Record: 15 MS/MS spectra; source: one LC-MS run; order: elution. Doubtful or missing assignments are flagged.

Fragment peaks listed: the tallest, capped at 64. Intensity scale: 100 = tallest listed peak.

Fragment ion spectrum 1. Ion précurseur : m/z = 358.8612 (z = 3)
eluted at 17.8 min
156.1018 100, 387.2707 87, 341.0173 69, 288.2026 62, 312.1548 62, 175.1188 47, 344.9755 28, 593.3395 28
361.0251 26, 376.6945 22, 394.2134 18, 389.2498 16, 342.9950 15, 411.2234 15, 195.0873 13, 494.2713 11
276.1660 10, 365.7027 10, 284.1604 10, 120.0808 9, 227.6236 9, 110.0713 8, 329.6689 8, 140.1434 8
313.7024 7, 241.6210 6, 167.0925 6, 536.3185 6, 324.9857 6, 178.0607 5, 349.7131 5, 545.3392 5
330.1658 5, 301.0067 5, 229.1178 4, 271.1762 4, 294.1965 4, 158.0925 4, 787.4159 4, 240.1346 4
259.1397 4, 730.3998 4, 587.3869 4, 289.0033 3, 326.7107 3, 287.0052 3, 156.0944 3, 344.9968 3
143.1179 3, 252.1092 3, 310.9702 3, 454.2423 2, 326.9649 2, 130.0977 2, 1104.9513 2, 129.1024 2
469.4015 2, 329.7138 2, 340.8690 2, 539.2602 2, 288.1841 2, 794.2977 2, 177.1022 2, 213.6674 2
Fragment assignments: 110.0713 is imm H, 120.0808 is imm F, 158.0925 is y1-17, 175.1188 is y1, 241.6210 is b4^2, 252.1092 is int(GHG), 259.1397 is y2-17, 276.1660 is y2, 365.7027 is y6^2, 389.2498 is y3, 394.2134 is y7^2, 494.2713 is y8^2, 536.3185 is y4, 539.2602 is b5, 593.3395 is y5, 730.3998 is y6, 787.4159 is y7
Top candidate: SK(lac)GHGFITR
Confidence: 90%

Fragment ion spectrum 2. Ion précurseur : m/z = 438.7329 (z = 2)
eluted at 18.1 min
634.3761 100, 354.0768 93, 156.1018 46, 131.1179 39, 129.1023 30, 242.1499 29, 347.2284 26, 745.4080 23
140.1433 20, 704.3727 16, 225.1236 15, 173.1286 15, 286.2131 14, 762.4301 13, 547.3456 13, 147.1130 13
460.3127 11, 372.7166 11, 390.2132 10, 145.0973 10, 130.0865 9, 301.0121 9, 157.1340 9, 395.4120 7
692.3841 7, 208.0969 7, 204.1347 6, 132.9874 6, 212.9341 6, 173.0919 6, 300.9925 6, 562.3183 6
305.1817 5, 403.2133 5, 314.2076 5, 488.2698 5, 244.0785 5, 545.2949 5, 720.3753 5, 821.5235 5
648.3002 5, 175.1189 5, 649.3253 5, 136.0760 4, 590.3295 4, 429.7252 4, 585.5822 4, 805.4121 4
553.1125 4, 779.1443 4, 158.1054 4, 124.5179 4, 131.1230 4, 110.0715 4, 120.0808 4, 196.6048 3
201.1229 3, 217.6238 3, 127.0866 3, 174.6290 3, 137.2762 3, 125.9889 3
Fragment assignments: 129.1023 is y1-18, 130.0865 is y1-17, 145.0973 is a2, 147.1130 is y1, 173.0919 is b2, 204.1347 is y2, 390.2132 is y3, 403.2133 is y6^2, 429.7252 is p-18^2, 590.3295 is y4, 704.3727 is y5, 805.4121 is y6
Top candidate: ATNK(lac)WGK
Confidence: 40%

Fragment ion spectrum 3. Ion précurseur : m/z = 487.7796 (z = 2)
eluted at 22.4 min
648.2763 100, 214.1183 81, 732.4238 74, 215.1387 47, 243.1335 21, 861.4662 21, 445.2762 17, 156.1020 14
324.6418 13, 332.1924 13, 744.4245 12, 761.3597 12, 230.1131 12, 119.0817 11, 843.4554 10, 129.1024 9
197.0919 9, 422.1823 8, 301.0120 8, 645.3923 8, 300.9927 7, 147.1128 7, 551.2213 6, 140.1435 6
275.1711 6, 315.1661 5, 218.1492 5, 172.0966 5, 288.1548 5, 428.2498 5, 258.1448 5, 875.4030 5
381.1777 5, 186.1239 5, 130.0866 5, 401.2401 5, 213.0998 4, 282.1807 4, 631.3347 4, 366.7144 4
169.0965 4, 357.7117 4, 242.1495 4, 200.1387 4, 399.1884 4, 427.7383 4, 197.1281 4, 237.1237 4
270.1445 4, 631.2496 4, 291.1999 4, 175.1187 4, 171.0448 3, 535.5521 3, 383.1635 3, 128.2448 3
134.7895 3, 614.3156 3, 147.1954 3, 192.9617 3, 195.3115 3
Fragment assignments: 129.1024 is y1-18, 130.0866 is y1-17, 147.1128 is y1, 200.1387 is y2-18, 215.1387 is a2, 218.1492 is y2, 243.1335 is b2, 315.1661 is y3-17, 332.1924 is y3, 357.7117 is y6-18^2, 366.7144 is y6^2, 401.2401 is int(SK(lac)L), 428.2498 is y4-17, 445.2762 is y4, 645.3923 is y5, 732.4238 is y6, 843.4554 is y7-18, 861.4662 is y7
Top candidate: LESK(lac)LNAK
Confidence: 90%

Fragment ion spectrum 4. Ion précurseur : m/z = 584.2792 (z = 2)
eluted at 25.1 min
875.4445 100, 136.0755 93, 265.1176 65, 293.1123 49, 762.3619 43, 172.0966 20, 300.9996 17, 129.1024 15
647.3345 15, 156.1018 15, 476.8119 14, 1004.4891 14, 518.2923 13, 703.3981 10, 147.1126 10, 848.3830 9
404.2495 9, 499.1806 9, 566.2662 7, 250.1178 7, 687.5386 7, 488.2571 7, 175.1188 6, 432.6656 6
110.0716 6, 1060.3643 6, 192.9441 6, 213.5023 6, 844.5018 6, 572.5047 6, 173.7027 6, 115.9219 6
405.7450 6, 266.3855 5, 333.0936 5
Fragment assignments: 129.1024 is y1-18, 136.0755 is imm Y, 147.1126 is y1, 265.1176 is a2, 293.1123 is b2, 404.2495 is y3, 518.2923 is y4, 647.3345 is y5, 762.3619 is y6, 875.4445 is y7, 1004.4891 is y8
Top candidate: YELDENGK(lac)K
Confidence: 90%

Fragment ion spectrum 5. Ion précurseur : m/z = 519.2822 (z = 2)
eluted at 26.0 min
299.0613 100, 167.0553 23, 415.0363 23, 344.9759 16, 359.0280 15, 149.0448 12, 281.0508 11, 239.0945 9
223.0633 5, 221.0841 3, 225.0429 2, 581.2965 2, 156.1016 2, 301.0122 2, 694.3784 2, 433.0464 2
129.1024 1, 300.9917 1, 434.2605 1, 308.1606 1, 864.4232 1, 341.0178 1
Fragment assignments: 129.1024 is y1-18, 434.2605 is y3, 581.2965 is y4, 694.3784 is y5
Top candidate: ETILM(ox)SK(lac)K
Confidence: 40%

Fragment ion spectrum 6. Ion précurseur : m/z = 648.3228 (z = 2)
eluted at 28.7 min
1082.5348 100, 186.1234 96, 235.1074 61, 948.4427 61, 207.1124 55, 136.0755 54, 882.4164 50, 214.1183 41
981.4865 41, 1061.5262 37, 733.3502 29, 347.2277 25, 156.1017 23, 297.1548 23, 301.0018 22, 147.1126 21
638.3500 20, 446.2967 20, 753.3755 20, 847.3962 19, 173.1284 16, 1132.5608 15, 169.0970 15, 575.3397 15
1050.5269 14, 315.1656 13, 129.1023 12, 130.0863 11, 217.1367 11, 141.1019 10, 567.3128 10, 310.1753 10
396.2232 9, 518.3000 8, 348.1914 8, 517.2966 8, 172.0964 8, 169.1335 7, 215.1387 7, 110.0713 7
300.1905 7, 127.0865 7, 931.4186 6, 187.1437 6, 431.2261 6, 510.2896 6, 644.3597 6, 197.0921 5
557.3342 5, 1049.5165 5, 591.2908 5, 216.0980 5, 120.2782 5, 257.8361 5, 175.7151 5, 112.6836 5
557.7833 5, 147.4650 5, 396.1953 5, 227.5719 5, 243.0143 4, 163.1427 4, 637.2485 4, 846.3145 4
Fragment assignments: 129.1023 is y1-18, 130.0863 is y1-17, 136.0755 is imm Y, 147.1126 is y1, 186.1234 is a2, 197.0921 is b2-17, 214.1183 is b2, 297.1548 is b3-18, 300.1905 is int(VTV), 310.1753 is y2, 315.1656 is b3, 396.2232 is b4-18, 510.2896 is y3, 567.3128 is y4, 638.3500 is y5, 753.3755 is y6, 882.4164 is y7, 981.4865 is y8, 1082.5348 is y9
Top candidate: NVTVEDAGK(lac)YK
Confidence: 90%

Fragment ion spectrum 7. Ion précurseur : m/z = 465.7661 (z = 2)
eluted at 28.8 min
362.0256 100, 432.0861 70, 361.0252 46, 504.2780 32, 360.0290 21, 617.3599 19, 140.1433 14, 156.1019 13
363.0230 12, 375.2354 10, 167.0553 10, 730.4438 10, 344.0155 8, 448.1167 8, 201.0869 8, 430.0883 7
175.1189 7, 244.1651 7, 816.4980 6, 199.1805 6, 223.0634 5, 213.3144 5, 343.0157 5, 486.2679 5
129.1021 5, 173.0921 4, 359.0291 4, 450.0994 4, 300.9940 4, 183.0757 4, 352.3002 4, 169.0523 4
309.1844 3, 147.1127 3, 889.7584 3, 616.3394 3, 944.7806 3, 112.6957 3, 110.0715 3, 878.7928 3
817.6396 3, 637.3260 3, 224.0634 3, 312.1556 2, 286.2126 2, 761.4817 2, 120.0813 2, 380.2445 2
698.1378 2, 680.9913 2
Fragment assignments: 173.0921 is a2, 175.1189 is y1, 183.0757 is b2-18, 201.0869 is b2, 309.1844 is y4^2, 375.2354 is y2, 486.2679 is y3-18, 504.2780 is y3, 617.3599 is y4, 730.4438 is y5
Top candidate: EALIEK(lac)R
Confidence: 90%

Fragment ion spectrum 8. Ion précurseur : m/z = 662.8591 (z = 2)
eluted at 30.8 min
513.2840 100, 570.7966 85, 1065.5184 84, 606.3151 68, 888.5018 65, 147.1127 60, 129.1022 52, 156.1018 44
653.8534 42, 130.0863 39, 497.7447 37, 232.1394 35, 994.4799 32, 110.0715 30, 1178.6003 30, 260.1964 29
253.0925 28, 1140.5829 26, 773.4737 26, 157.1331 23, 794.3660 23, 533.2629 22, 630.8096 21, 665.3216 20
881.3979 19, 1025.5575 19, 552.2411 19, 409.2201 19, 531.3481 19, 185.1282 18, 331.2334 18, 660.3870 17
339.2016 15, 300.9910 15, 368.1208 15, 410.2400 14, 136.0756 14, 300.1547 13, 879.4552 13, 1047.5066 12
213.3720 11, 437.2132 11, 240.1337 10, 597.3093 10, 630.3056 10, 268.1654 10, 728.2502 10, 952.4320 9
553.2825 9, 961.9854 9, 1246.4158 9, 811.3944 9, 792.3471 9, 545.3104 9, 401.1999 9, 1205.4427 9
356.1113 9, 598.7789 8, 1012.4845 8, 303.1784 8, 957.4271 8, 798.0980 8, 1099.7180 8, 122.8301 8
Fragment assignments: 110.0715 is imm H, 129.1022 is y1-18, 130.0863 is y1-17, 147.1127 is y1, 157.1331 is a2, 185.1282 is b2, 253.0925 is int(DH), 260.1964 is y2, 300.1547 is b3, 331.2334 is y3, 368.1208 is int(DHD), 401.1999 is int(EK(lac)A), 409.2201 is a4, 437.2132 is b4, 497.7447 is b8^2, 513.2840 is y8^2, 531.3481 is y4, 533.2629 is b9^2, 552.2411 is b5, 570.7966 is y9^2, 597.3093 is y10-18^2, 606.3151 is y10^2, 653.8534 is p-18^2, 660.3870 is y5, 665.3216 is b6, 773.4737 is y6, 794.3660 is b7, 888.5018 is y7, 994.4799 is b8, 1025.5575 is y8, 1047.5066 is b9-18, 1065.5184 is b9, 1140.5829 is y9, 1178.6003 is b10
Top candidate: LADHDIEK(lac)AIK
Confidence: 90%

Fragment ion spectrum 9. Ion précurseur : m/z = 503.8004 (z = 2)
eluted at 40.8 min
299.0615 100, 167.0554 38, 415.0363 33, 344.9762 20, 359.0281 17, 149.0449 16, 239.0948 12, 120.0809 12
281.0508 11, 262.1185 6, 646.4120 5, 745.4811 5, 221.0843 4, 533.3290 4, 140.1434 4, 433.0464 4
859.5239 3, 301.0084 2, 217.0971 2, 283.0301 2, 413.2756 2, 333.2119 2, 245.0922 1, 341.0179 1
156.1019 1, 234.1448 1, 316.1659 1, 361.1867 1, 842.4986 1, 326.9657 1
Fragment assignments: 120.0809 is imm F, 234.1448 is y2, 245.0922 is b2-17, 262.1185 is b2, 333.2119 is y3, 361.1867 is b3, 533.3290 is y4, 646.4120 is y5, 745.4811 is y6, 842.4986 is y7-17, 859.5239 is y7
Top candidate: FNVLK(lac)VSK
Confidence: 40%

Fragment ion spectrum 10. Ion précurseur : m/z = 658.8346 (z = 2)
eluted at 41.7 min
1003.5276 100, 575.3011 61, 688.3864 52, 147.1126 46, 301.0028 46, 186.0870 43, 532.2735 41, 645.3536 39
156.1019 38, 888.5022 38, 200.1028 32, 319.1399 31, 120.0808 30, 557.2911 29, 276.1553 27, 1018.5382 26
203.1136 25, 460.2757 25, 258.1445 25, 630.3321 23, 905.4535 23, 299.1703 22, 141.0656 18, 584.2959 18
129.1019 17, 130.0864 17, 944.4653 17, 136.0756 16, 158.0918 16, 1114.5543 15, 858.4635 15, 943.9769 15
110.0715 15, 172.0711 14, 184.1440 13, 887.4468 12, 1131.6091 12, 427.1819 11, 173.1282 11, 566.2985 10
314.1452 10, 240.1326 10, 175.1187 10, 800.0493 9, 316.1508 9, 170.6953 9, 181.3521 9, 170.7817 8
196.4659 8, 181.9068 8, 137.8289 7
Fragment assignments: 129.1019 is y1-18, 130.0864 is y1-17, 147.1126 is y1, 158.0918 is a3, 186.0870 is b3, 200.1028 is int(AQ), 258.1445 is y2-18, 276.1553 is y2, 314.1452 is b4, 316.1508 is int(DK(lac)), 460.2757 is y4, 557.2911 is y5-18, 566.2985 is y9^2, 575.3011 is y5, 630.3321 is y11^2, 688.3864 is y6, 888.5022 is y7, 1003.5276 is y8, 1114.5543 is y9-17
Top candidate: GGAQDK(lac)IDALEK
Confidence: 90%

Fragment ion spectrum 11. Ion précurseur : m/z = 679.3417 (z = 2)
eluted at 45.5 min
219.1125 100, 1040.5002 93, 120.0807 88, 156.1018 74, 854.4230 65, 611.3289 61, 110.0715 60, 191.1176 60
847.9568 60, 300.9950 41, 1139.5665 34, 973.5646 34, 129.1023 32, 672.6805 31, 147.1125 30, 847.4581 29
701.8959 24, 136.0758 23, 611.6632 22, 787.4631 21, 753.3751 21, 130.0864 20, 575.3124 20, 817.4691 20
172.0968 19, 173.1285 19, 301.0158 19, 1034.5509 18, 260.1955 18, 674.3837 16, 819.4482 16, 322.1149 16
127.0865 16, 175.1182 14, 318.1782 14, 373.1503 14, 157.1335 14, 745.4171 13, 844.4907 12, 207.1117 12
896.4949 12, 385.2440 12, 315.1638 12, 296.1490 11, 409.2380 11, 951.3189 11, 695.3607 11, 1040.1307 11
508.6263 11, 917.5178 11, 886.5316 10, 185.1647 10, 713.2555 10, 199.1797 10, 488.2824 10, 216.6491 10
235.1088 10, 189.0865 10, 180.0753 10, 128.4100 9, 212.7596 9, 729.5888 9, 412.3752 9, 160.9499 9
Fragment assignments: 120.0807 is imm F, 129.1023 is y1-18, 130.0864 is y1-17, 136.0758 is imm Y, 147.1125 is y1, 191.1176 is a2, 219.1125 is b2, 318.1782 is b3, 753.3751 is y5, 854.4230 is y6, 1040.5002 is y7, 1139.5665 is y8
Top candidate: FAVWTNK(lac)EYK
Confidence: 90%

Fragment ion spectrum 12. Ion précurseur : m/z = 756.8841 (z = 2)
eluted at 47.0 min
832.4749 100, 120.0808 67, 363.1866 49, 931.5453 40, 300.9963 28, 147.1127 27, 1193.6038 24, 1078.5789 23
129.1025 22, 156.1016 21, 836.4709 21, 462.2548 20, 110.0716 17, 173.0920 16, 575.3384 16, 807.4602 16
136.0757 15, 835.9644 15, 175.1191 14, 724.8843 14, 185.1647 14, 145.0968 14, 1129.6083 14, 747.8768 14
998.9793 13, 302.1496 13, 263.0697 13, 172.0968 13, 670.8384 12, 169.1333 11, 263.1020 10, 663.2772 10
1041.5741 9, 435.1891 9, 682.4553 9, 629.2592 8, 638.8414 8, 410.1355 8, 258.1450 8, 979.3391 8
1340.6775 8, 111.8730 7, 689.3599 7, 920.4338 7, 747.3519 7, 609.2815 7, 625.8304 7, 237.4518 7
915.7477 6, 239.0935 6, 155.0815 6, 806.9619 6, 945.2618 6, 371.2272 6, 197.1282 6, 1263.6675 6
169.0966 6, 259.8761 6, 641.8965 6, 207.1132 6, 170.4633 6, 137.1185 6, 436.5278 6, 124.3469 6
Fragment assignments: 120.0808 is imm F, 129.1025 is y1-18, 145.0968 is a2, 147.1127 is y1, 155.0815 is b2-18, 173.0920 is b2, 258.1450 is y2-18, 263.0697 is int(DM(ox)), 263.1020 is int(FD), 302.1496 is b3-18, 363.1866 is y3, 371.2272 is int(GK(lac)I), 410.1355 is int(FDM(ox)), 435.1891 is b4, 462.2548 is y4, 575.3384 is y5, 638.8414 is y11-64^2, 663.2772 is b6-18, 670.8384 is y11^2, 724.8843 is p-64^2, 747.8768 is p-18^2, 832.4749 is y7, 931.5453 is y8, 1078.5789 is y9, 1129.6083 is y10-64, 1193.6038 is y10, 1340.6775 is y11
Top candidate: ATFDM(ox)VGK(lac)IVSEK
Confidence: 90%

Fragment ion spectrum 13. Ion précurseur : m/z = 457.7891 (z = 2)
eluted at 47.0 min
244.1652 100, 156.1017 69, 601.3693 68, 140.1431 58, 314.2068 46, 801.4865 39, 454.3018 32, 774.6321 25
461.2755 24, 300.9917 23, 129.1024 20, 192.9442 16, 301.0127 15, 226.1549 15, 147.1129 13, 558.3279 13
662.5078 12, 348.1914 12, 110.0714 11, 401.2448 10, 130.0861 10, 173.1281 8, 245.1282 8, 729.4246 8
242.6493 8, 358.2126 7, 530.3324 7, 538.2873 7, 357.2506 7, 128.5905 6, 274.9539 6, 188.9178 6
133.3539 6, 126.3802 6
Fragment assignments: 129.1024 is y1-18, 130.0861 is y1-17, 147.1129 is y1, 226.1549 is y2-18, 244.1652 is y2, 245.1282 is int(FP), 314.2068 is b2, 348.1914 is int(K(lac)F), 357.2506 is y3, 358.2126 is int(FPL), 401.2448 is y6^2, 454.3018 is y4, 461.2755 is b3, 530.3324 is a4, 558.3279 is b4, 601.3693 is y5, 801.4865 is y6
Top candidate: IK(lac)FPLPK
Confidence: 90%

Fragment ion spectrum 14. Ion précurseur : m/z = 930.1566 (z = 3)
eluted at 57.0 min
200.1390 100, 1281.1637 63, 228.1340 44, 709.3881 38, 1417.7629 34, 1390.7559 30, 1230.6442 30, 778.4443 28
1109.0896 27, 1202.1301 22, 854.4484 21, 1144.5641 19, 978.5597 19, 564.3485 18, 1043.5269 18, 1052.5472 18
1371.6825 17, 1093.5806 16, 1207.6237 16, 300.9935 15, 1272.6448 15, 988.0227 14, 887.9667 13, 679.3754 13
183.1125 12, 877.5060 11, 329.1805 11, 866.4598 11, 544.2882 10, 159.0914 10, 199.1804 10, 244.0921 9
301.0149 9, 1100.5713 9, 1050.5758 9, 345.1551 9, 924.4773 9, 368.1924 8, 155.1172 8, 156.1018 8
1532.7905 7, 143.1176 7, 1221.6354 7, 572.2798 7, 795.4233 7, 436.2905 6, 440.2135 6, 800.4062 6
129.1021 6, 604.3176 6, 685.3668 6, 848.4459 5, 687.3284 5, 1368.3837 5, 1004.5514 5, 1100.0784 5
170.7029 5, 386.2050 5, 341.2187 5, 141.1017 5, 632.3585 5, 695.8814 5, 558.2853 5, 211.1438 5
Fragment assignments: no assignments
Top candidate: no reliable match

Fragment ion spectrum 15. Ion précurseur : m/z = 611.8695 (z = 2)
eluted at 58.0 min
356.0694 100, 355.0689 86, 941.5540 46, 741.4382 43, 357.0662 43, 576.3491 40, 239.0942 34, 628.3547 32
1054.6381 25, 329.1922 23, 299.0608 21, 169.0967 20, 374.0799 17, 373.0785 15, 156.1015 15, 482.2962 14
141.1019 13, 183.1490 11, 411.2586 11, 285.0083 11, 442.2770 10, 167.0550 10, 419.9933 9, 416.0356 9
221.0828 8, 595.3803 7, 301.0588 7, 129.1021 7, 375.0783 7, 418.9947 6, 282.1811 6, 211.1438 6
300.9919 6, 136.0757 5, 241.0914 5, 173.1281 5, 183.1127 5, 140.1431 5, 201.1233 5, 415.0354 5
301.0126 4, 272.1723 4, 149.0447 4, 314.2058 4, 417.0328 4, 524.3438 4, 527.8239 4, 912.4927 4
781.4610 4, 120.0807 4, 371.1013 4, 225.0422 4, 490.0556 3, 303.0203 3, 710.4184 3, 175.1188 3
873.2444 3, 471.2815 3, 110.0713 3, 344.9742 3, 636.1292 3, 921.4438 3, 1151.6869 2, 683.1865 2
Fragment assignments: 141.1019 is a2, 169.0967 is b2, 175.1188 is y1, 272.1723 is y2, 282.1811 is b3, 329.1922 is y3, 411.2586 is int(PIK(lac)), 442.2770 is y4, 471.2815 is y7^2, 482.2962 is b4, 524.3438 is int(PIK(lac)L), 527.8239 is y8^2, 576.3491 is y9^2, 595.3803 is b5, 628.3547 is y5, 710.4184 is int(PIK(lac)LW), 741.4382 is y6, 781.4610 is b6, 941.5540 is y7, 1054.6381 is y8, 1151.6869 is y9
Top candidate: APIK(lac)LWIGPR
Confidence: 90%

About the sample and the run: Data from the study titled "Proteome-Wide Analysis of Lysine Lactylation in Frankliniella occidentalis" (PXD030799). Source organism: Frankliniella sp. BIOUG14947-G11. Recorded for this sample: material: whole insect; extract: anti-lactyllysine immunoaffinity enrichment. Proteolysis was carried out with trypsin. Instrument = Q Exactive HF; fragmentation = HCD.